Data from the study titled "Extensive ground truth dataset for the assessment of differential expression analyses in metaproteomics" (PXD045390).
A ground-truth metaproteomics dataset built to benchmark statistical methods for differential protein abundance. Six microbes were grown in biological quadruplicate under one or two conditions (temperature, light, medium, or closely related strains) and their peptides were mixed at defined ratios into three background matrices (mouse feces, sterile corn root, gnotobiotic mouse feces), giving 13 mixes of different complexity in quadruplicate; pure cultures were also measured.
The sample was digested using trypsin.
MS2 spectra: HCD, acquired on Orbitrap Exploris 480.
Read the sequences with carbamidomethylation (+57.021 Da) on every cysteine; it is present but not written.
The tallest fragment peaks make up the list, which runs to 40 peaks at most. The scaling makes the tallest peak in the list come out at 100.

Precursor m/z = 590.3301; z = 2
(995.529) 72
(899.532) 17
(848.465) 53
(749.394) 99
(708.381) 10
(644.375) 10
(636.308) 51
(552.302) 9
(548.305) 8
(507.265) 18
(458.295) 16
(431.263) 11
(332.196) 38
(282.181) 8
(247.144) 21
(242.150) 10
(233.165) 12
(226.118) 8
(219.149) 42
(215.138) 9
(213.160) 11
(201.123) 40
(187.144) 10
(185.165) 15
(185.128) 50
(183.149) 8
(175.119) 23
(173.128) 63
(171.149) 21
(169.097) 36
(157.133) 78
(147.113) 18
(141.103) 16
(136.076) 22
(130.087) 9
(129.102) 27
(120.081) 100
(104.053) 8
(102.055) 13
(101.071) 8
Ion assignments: 102.055 is E immonium, 120.081 is F immonium, 157.133 is a2, 175.119 is y1, 185.128 is b2, 185.165 is int(VL-CO), 213.160 is int(VL), 219.149 is int(FV-CO), 247.144 is int(FV), 332.196 is b3, 431.263 is b4, 507.265 is y4, 636.308 is y5, 749.394 is y6, 848.465 is y7, 995.529 is y8
Assignment: AIFVLENFAR
Match confidence: 0.99
Mods: none; Chemical formula: C56H86N14O14; Error: +0.7 ppm; Explained intensity: 63%; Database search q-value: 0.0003